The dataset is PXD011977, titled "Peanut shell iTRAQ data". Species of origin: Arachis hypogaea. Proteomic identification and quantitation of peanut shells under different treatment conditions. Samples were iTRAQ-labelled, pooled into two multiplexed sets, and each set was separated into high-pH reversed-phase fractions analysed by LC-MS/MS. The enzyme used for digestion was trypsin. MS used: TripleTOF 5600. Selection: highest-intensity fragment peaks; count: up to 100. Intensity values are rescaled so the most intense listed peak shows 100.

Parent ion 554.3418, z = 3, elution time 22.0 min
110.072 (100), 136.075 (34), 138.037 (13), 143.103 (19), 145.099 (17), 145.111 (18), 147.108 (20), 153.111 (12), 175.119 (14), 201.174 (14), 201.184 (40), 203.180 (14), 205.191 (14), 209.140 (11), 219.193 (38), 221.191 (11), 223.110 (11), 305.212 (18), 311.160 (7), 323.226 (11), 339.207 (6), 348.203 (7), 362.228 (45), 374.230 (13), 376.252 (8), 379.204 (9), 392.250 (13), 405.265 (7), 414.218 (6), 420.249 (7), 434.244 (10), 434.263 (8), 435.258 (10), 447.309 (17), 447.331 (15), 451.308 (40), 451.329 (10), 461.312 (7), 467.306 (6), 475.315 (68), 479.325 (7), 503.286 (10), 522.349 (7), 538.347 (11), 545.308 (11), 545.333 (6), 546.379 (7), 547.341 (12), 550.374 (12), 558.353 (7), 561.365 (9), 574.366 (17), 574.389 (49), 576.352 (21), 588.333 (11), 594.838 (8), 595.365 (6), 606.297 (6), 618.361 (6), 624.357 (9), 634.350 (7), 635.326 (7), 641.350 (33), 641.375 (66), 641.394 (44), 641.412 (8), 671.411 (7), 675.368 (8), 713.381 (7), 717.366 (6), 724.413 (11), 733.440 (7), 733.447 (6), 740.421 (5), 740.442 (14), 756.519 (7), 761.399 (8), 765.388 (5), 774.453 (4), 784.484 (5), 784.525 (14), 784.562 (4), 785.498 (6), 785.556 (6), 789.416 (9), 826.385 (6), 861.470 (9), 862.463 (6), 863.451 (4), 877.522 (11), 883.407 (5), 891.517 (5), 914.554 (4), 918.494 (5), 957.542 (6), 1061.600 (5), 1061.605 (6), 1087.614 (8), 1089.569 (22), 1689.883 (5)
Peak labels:
m/z 175.119: y1
m/z 641.375: y5
m/z 740.442: y6
m/z 362.228: b1
m/z 475.315: b2
m/z 574.389: b3
m/z 784.525: b5
m/z 624.357: y5-17
m/z 671.411: b10-17(2+)
m/z 447.331: a2
m/z 348.203: internal-PLH
m/z 110.072: immonium H
m/z 305.212: tag ion
Best hit: (itraq8)-GLVPLHVPLQQR (very high, 99%)
Error: -3.3 ppm | Bond coverage: 7 of 11 | From protein: Methyltransferase type 11 domain-containing protein (Ahy_A09g042600, A0A445BGH0) | Location: 102-113 | Taxon: Arachis hypogaea | Neutral mass: 1660.004 Da